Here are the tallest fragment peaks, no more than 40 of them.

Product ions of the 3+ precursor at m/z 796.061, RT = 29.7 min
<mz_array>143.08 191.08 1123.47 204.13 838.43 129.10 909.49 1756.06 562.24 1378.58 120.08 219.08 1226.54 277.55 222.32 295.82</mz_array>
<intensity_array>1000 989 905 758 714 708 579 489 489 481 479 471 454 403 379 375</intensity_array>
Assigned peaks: 129.10 y1-18, 562.24 b10^2, 838.43 y7, 909.49 y8, 1123.47 b10
Putative IDs: {"KNMDVDGYEAIQLAYGDVKEK": "60%"}

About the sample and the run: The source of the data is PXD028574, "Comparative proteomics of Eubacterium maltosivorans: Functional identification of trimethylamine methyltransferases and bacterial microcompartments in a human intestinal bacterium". Organism(s): Eubacterium maltosivorans. The sample: material: cells; medium: basal medium with 2.5 g/L peptone and 2.5 g/L yeast extract; time: late exponential phase. The protease here was trypsin. The measurements used Orbitrap Exploris 480 as the mass spectrometer and HCD for fragmentation.